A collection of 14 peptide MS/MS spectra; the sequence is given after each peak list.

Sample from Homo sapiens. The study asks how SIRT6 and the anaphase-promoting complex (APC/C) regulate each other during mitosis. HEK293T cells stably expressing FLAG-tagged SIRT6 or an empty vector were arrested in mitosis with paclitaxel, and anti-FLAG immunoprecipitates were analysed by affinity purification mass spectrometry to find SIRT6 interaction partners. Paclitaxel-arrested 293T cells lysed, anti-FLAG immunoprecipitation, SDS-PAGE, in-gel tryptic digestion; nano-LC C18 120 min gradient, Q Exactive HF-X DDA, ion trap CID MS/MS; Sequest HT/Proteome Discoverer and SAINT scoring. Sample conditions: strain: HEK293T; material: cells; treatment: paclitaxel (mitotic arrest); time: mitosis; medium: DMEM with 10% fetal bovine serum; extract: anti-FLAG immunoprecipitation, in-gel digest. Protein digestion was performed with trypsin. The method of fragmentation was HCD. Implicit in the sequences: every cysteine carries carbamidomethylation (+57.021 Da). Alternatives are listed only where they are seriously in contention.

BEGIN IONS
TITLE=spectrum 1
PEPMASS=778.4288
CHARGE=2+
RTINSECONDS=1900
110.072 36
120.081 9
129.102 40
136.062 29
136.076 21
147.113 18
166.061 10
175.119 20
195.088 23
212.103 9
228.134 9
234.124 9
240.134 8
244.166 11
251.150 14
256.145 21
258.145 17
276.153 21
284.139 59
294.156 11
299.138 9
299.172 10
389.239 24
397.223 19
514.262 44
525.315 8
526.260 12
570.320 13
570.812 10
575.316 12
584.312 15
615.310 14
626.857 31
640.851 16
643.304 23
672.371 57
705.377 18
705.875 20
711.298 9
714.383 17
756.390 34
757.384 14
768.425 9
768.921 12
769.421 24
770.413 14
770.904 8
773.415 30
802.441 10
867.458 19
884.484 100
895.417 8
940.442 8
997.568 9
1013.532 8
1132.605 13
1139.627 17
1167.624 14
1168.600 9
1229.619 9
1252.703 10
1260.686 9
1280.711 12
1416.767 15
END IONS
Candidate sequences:
* RELDELKPWIEK, 99%
Annotated peaks: 147.113 = y1, 276.153 = y2, 389.239 = y3, 575.316 = y4, 672.371 = y5, 514.262 = b4, 643.304 = b5, 756.390 = b6, 884.484 = b7, 1167.624 = b9, 584.312 = b9^2+, 1280.711 = b10, 640.851 = b10^2+, 705.377 = b11^2+, 129.102 = y1-18, 258.145 = y2-18, 1252.703 = y10-18, 626.857 = y10-18^2+, 867.458 = b7-17, 615.310 = a5, 1139.627 = a9, 769.421 = prec-18^2+, 256.145 = PW-28 internal, 284.139 = PW internal, 397.223 = PWI internal, 525.315 = LKPW internal, 705.875 = b11^2+ M+1

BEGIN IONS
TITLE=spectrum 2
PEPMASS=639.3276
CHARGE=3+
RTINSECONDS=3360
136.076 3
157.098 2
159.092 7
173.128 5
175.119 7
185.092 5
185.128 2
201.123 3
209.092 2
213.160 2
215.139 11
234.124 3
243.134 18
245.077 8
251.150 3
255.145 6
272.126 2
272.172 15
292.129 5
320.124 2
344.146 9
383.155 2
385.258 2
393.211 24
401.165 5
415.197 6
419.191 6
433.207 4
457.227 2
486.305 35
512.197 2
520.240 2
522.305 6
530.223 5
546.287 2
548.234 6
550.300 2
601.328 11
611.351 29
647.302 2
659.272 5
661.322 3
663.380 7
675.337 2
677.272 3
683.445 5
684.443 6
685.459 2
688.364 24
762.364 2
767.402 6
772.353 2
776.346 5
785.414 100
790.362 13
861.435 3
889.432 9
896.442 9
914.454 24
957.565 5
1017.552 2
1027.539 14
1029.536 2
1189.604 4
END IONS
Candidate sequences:
* IEFGVDEVIEPSDTLPR, 99%
Annotated peaks: 175.119 = y1, 272.172 = y2, 385.258 = y3, 486.305 = y4, 601.328 = y5, 688.364 = y6, 785.414 = y7, 393.211 = y7^2+, 914.454 = y8, 1027.539 = y9, 243.134 = b2, 546.287 = b5, 661.322 = b6, 790.362 = b7, 889.432 = b8, 255.145 = y2-17, 767.402 = y7-18, 896.442 = y8-18, 772.353 = b7-18, 215.139 = a2, 762.364 = a7, 861.435 = a8, 157.098 = GV internal, 185.092 = PS internal, 213.160 = VI internal, 245.077 = DE internal, 272.126 = GVD internal, 344.146 = VDE internal, 401.165 = GVDE internal, 419.191 = FGVD internal, 433.207 = EFGV internal, 457.227 = DEVI internal

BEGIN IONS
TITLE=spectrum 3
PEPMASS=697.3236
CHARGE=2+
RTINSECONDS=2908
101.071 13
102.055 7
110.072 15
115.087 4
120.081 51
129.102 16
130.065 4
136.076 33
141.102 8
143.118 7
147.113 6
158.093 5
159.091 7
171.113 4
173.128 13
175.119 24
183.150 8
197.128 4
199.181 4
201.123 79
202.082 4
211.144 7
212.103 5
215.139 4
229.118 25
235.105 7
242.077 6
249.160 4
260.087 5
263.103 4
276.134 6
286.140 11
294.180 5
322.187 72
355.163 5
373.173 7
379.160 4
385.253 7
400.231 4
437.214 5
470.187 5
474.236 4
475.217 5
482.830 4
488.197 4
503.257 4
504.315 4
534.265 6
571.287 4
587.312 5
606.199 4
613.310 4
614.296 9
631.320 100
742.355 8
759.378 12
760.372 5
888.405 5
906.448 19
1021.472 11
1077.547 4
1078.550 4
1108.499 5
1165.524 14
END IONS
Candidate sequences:
* DLGSDFQPPDFR, 99%
Annotated peaks: 175.119 = y1, 322.187 = y2, 437.214 = y3, 534.265 = y4, 631.320 = y5, 759.378 = y6, 906.448 = y7, 1021.472 = y8, 1108.499 = y9, 1165.524 = y10, 229.118 = b2, 286.140 = b3, 373.173 = b4, 488.197 = b5, 158.093 = y1-17, 613.310 = y5-18, 614.296 = y5-17, 742.355 = y6-17, 355.163 = b4-18, 470.187 = b5-18, 201.123 = a2, 143.118 = LG-28 internal, 171.113 = LG internal, 242.077 = GSD-18 internal, 260.087 = GSD internal, 263.103 = DF internal, 276.134 = FQ internal, 101.071 = imm. Q, 120.081 = imm. F

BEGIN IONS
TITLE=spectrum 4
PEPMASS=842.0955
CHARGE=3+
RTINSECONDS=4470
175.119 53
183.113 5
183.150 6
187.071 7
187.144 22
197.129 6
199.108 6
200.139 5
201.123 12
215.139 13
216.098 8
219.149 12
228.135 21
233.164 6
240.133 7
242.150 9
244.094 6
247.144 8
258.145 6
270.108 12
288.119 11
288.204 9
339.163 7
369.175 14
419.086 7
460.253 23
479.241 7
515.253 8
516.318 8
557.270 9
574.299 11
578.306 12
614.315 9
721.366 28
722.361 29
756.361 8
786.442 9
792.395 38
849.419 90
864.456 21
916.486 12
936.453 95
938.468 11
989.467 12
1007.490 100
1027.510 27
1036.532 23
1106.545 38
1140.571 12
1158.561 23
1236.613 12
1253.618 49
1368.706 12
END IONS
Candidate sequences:
* GETVQVDTTNILFVASGAFNGLDR, 99%
Annotated peaks: 175.119 = y1, 460.253 = y4, 574.299 = y5, 721.366 = y6, 792.395 = y7, 849.419 = y8, 936.453 = y9, 1007.490 = y10, 1106.545 = y11, 1253.618 = y12, 187.071 = b2, 288.119 = b3, 515.253 = b5, 614.315 = b6, 1158.561 = b11, 557.270 = y5-17, 989.467 = y10-18, 1236.613 = y12-17, 270.108 = b3-18, 369.175 = b4-18, 1140.571 = b11-18, 183.113 = TV-18 internal, 200.139 = VQ-28 internal, 201.123 = TV internal, 216.098 = TN internal, 219.149 = FV-28 internal, 228.135 = VQ internal, 240.133 = VAS-18 internal, 247.144 = FV internal, 258.145 = VAS internal

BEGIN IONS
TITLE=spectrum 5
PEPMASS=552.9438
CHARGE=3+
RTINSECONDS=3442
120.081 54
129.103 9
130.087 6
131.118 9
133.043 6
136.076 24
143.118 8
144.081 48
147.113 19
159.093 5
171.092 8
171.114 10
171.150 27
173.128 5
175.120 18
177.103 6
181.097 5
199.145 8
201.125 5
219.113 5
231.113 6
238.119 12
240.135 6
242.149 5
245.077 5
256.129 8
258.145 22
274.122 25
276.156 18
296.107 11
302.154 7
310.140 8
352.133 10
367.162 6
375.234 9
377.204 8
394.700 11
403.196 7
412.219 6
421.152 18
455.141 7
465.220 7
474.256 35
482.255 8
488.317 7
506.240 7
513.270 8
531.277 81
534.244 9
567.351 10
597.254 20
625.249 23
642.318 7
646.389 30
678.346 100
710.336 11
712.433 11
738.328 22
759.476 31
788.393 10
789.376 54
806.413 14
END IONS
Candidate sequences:
* LCYMGLLQFGPTEK, 99%
Annotated peaks: 147.113 = y1, 276.156 = y2, 377.204 = y3, 474.256 = y4, 531.277 = y5, 678.346 = y6, 274.122 = b2, 625.249 = b5, 738.328 = b6, 129.103 = y1-18, 130.087 = y1-17, 258.145 = y2-18, 513.270 = y5-18, 788.393 = y7-18, 789.376 = y7-17, 394.700 = y7-18^2+, 597.254 = a5, 710.336 = a6, 143.118 = GL-28 internal, 171.114 = GL internal, 238.119 = GPT-18 internal, 242.149 = LQ internal, 256.129 = GPT internal, 302.154 = MGL internal, 352.133 = YMG internal, 403.196 = FGPT internal, 455.141 = CYM internal, 465.220 = YMGL internal, 120.081 = imm. F, 133.043 = imm. C(cam), 136.076 = imm. Y

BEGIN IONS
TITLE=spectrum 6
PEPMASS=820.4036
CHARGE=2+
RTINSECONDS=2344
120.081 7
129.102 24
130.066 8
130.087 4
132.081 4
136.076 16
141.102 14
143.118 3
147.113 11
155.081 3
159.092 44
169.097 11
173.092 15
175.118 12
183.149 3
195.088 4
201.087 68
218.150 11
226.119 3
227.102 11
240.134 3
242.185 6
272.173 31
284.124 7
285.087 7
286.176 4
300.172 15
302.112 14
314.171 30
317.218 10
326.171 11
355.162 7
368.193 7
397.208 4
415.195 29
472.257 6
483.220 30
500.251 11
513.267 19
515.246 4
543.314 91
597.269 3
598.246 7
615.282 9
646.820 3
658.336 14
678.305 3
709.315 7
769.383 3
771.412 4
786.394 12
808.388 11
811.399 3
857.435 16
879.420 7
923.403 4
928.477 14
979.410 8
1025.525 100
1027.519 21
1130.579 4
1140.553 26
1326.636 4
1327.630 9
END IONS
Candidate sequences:
* AELWDPAAQDPEVAK, 99%
Annotated peaks: 147.113 = y1, 218.150 = y2, 317.218 = y3, 543.314 = y5, 658.336 = y6, 786.394 = y7, 857.435 = y8, 928.477 = y9, 1025.525 = y10, 513.267 = y10^2+, 1140.553 = y11, 1326.636 = y12, 201.087 = b2, 314.171 = b3, 500.251 = b4, 615.282 = b5, 129.102 = y1-18, 130.087 = y1-17, 597.269 = b5-18, 173.092 = a2, 286.176 = a3, 472.257 = a4, 811.399 = prec-18^2+, 141.102 = PA-28 internal, 169.097 = PA internal, 227.102 = PE internal, 240.134 = PAA internal, 272.173 = LW-28 internal, 284.124 = DPA internal, 300.172 = LW internal, 302.112 = WD internal, 326.171 = PEV internal, 355.162 = DPAA internal, 368.193 = PAAQ internal, 397.208 = PEVA internal, 415.195 = LWD internal, 483.220 = PAAQD internal, 159.092 = imm. W

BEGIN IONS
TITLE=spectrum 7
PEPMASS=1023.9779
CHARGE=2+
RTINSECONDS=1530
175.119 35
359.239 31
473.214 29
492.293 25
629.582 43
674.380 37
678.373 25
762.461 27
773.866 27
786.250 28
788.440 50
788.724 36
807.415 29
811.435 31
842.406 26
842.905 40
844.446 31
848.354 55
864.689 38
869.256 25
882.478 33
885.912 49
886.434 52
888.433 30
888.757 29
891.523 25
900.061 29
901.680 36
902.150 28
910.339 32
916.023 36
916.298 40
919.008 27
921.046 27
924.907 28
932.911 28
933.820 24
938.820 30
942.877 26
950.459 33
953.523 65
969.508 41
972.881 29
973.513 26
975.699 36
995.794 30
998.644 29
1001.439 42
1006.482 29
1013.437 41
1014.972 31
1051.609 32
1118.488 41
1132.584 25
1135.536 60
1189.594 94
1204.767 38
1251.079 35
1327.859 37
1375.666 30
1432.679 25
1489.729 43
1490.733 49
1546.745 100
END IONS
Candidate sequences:
* FESHGGGWGYSAHSVEAIR, 99%
Annotated peaks: 175.119 = y1, 359.239 = y3, 674.380 = y6, 811.435 = y7, 882.478 = y8, 969.508 = y9, 1132.584 = y10, 1189.594 = y11, 1375.666 = y12, 1432.679 = y13, 1489.729 = y14, 1546.745 = y15, 773.866 = y15^2+, 842.406 = y16^2+, 885.912 = y17^2+, 1014.972 = prec-18^2+, 842.905 = y16^2+ M+1, 1490.733 = y14 M+1

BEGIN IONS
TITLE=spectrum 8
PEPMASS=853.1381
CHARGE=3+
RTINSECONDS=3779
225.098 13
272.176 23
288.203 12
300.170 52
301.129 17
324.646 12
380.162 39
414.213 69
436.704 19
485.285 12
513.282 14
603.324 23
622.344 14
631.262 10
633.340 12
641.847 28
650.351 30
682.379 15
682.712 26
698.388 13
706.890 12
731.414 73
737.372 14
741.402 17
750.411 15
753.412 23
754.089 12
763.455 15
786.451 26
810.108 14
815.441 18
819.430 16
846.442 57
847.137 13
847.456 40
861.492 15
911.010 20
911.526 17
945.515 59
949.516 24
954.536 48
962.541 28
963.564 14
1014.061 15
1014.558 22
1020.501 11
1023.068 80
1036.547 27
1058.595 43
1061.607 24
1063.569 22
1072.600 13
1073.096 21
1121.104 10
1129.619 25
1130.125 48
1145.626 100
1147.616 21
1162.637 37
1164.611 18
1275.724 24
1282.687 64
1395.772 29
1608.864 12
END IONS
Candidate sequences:
* IWNVHSVLNVLHSLVDKSNINR, 99%
Annotated peaks: 603.324 = y5, 731.414 = y6, 846.442 = y7, 945.515 = y8, 1058.595 = y9, 1145.626 = y10, 1282.687 = y11, 641.847 = y11^2+, 1395.772 = y12, 698.388 = y12^2+, 1608.864 = y14, 861.492 = y15^2+, 911.010 = y16^2+, 954.536 = y17^2+, 1023.068 = y18^2+, 1072.600 = y19^2+, 1129.619 = y20^2+, 753.412 = y20^3+, 815.441 = y21^3+, 300.170 = b2, 414.213 = b3, 513.282 = b4, 737.372 = b6, 949.516 = b8, 1063.569 = b9, 1162.637 = b10, 1275.724 = b11, 706.890 = b12^2+, 750.411 = b13^2+, 633.340 = y11-17^2+, 1014.061 = y18-18^2+, 1014.558 = y18-17^2+, 1121.104 = y20-17^2+, 741.402 = b13-18^2+, 272.176 = a2, 485.285 = a4, 847.137 = prec-18^3+, 847.456 = prec-17^3+, 225.098 = HS internal, 301.129 = WN internal, 1073.096 = y19^2+ M+1, 1130.125 = y20^2+ M+1

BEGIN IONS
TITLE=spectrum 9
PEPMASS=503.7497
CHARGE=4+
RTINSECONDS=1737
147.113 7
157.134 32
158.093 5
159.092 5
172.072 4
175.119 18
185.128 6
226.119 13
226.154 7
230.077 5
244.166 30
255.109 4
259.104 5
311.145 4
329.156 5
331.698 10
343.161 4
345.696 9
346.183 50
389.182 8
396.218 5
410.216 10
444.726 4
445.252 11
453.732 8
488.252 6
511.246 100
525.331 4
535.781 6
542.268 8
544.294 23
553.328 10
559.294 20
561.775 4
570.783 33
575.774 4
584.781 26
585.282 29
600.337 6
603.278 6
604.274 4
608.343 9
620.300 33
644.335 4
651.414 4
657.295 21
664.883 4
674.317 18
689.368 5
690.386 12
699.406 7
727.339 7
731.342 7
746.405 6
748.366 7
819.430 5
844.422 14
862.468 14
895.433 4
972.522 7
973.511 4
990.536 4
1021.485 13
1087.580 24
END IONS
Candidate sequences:
* RPLWHESDFAVDNVGNR, 99%
Annotated peaks: 175.119 = y1, 346.183 = y3, 445.252 = y4, 559.294 = y5, 674.317 = y6, 844.422 = y8, 553.328 = b4, 690.386 = b5, 345.696 = b5^2+, 819.430 = b6, 410.216 = b6^2+, 453.732 = b7^2+, 1021.485 = b8, 511.246 = b8^2+, 584.781 = b9^2+, 620.300 = b10^2+, 727.339 = b12^2+, 158.093 = y1-17, 329.156 = y3-17, 542.268 = y5-17, 657.295 = y6-17, 444.726 = b7-18^2+, 575.774 = b9-18^2+, 525.331 = a4, 172.072 = GN internal, 230.077 = DN internal, 159.092 = imm. W, 585.282 = b9^2+ M+1

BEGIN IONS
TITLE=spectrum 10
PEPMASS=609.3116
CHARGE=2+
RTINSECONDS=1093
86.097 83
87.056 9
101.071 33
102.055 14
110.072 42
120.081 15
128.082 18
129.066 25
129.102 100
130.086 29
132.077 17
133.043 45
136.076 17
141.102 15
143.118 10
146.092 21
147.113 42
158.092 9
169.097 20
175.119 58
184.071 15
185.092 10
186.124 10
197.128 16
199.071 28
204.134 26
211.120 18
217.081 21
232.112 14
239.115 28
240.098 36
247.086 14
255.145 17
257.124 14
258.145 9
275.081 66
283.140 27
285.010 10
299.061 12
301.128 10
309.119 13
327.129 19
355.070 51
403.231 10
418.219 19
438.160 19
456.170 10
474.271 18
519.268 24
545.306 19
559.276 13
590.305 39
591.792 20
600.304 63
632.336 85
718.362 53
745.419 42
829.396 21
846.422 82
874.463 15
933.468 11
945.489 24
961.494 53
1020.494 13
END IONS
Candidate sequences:
* QQSEISAAVER, 99%
Annotated peaks: 175.119 = y1, 403.231 = y3, 474.271 = y4, 545.306 = y5, 632.336 = y6, 745.419 = y7, 874.463 = y8, 961.494 = y9, 257.124 = b2, 158.092 = y1-17, 239.115 = b2-18, 240.098 = b2-17, 327.129 = b3-17, 456.170 = b4-17, 101.071 = a1, 600.304 = prec-18^2+, 86.097 = imm. L/I, 102.055 = imm. E

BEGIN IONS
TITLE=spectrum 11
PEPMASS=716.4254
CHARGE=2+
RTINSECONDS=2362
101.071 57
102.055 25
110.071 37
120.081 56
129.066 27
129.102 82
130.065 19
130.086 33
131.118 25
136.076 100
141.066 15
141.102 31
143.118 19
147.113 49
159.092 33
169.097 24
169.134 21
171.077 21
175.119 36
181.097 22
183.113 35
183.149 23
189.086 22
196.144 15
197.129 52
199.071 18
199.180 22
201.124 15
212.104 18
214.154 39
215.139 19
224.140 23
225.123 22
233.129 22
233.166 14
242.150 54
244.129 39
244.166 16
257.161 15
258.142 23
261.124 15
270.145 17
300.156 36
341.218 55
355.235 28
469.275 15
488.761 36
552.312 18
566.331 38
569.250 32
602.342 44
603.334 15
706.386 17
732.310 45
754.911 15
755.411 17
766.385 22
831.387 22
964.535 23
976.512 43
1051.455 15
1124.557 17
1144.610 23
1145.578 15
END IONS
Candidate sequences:
* QLLLSFKPVMQK, 90%
Annotated peaks: 147.113 = y1, 602.342 = y5, 964.535 = y8, 242.150 = b2, 355.235 = b3, 129.102 = y1-18, 130.086 = y1-17, 257.161 = y2-18, 258.142 = y2-17, 224.140 = b2-18, 225.123 = b2-17, 101.071 = a1, 214.154 = a2, 120.081 = imm. F

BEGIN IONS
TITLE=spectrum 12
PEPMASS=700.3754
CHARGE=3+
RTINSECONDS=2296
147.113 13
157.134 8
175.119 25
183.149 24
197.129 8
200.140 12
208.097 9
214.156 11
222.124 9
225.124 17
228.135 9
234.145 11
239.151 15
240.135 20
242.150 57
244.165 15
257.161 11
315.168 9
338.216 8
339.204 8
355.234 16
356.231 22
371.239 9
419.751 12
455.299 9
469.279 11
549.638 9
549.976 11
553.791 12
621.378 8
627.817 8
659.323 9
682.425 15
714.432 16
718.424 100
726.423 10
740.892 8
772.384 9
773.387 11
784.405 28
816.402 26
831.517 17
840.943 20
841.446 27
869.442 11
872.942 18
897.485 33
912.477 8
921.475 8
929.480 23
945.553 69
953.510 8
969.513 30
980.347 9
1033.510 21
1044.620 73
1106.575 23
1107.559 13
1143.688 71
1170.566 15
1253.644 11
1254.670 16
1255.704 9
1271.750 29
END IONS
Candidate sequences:
* LQLLSNLFHGM[Oxidation]DKNTPVR, 99%
Annotated peaks: 175.119 = y1, 371.239 = y3, 714.432 = y6, 1033.510 = y9, 1170.566 = y10, 659.323 = y11^2+, 816.402 = y14^2+, 872.942 = y15^2+, 929.480 = y16^2+, 242.150 = b2, 355.234 = b3, 257.161 = y2-17, 228.135 = y4-17^2+, 969.513 = y9-64, 1106.575 = y10-64, 784.405 = y14-64^2+, 840.943 = y15-64^2+, 897.485 = y16-64^2+, 225.124 = b2-17, 1253.644 = b11-17, 214.156 = a2, 315.168 = LSN internal, 841.446 = y15-64^2+ M+1

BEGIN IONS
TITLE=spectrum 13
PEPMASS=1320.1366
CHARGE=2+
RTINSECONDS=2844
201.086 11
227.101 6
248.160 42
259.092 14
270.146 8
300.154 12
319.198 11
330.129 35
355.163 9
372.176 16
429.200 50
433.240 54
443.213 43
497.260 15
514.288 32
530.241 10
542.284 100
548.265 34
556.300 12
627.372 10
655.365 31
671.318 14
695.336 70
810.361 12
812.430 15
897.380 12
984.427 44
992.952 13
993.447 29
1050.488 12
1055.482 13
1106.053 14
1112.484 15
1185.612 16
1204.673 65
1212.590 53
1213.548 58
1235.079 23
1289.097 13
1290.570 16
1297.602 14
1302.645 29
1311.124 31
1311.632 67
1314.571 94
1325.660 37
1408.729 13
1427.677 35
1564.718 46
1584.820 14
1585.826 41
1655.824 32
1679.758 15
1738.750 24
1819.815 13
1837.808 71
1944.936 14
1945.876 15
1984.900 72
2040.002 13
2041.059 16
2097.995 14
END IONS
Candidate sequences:
* VAEELIFGTDHITTGASSDFDNATK, 90%
Annotated peaks: 248.160 = y2, 319.198 = y3, 433.240 = y4, 548.265 = y5, 695.336 = y6, 810.361 = y7, 897.380 = y8, 984.427 = y9, 1055.482 = y10, 1112.484 = y11, 1213.548 = y12, 1314.571 = y13, 1427.677 = y14, 1564.718 = y15, 1679.758 = y16, 1837.808 = y18, 1984.900 = y19, 992.952 = y19^2+, 2097.995 = y20, 1106.053 = y21^2+, 1235.079 = y23^2+, 300.154 = b3, 429.200 = b4, 542.284 = b5, 655.365 = b6, 1212.590 = b11, 1325.660 = b12, 1584.820 = b15, 1655.824 = b16, 1944.936 = b19, 1819.815 = y18-18, 1408.729 = b13-18, 514.288 = a5, 627.372 = a6, 1311.124 = prec-18^2+, 1311.632 = prec-17^2+, 201.086 = AE internal, 259.092 = EE internal, 330.129 = AEE internal, 372.176 = EEL internal, 443.213 = AEEL internal, 993.447 = y19^2+ M+1

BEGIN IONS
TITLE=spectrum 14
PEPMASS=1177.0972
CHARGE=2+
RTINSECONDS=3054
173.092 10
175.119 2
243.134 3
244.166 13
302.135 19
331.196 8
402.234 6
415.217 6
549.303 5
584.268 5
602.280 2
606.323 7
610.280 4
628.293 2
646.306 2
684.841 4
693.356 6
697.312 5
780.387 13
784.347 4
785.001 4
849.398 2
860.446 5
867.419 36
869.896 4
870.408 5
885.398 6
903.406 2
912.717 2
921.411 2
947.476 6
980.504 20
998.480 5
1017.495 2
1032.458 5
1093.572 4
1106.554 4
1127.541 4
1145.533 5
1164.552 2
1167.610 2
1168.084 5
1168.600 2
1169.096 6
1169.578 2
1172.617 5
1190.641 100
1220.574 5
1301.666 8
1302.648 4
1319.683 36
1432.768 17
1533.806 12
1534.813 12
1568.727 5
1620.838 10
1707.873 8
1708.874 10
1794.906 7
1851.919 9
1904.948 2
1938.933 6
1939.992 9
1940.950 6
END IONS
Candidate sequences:
* TAELSGSSSTLEPIISSSGFASPK, 99%
Annotated peaks: 244.166 = y2, 331.196 = y3, 402.234 = y4, 549.303 = y5, 606.323 = y6, 693.356 = y7, 780.387 = y8, 867.419 = y9, 980.504 = y10, 1093.572 = y11, 1190.641 = y12, 1319.683 = y13, 1432.768 = y14, 1533.806 = y15, 1620.838 = y16, 1707.873 = y17, 1794.906 = y18, 1851.919 = y19, 173.092 = b2, 302.135 = b3, 415.217 = b4, 646.306 = b7, 921.411 = b10, 849.398 = y9-18, 1172.617 = y12-18, 1301.666 = y13-18, 1302.648 = y13-17, 628.293 = b7-18, 903.406 = b10-18, 1145.533 = b12-18, 1168.084 = prec-18^2+, 243.134 = EL internal, 1534.813 = y15 M+1, 1708.874 = y17 M+1